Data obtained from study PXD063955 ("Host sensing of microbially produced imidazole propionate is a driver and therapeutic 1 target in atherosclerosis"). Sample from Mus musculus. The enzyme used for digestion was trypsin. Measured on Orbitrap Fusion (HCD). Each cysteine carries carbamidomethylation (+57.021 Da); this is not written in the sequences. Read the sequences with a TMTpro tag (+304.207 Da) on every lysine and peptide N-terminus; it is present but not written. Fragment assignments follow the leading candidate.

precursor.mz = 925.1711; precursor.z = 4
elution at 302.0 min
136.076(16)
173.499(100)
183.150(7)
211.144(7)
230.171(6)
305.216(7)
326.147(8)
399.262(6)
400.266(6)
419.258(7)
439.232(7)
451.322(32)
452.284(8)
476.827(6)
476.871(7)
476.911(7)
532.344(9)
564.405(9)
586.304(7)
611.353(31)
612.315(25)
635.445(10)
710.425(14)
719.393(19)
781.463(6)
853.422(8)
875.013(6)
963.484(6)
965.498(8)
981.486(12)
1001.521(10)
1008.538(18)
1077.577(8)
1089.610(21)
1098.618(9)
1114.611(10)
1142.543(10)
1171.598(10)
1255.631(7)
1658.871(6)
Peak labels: 305.216 -> tag ion, 451.322 -> y1, 452.284 -> b1, 611.353 -> y2, 612.315 -> b2, 710.425 -> y3, 781.463 -> y4, 853.422 -> b5, 963.484 -> b6-18, 981.486 -> b6, 1142.543 -> y7, 1255.631 -> y8
Proposed peptide: FCPGSQCCVEDGPESIDSIIDMDAVCK
Confidence in the match: strong, 90%
Modifications: only the fixed ones | Formula: C141[13C]14H247N35[15N]4O54S5 | Calculated monoisotopic mass: 3696.6735 Da | Precursor mass error: -4.9 ppm | Cleavages seen: 10 of 26 | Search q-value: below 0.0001 | Protein match: Pyroglutamyl-peptidase 1 (Pgpep1, Q9ESW8) | Location: 101-127 | Taxon: Mus musculus | Measured neutral mass: 3696.655 Da | Residues whose order the peaks leave open: P3-S5, C7-I19, D21-D23
Looks chimeric with: IGEDPQGIPNNLMPYVSQVAIGR, charge 3, m/z 924.83; its peaks: 719.393 -> b4, 1001.521 -> b7, 1089.610 -> y10, 1114.611 -> b8, 1658.871 -> y15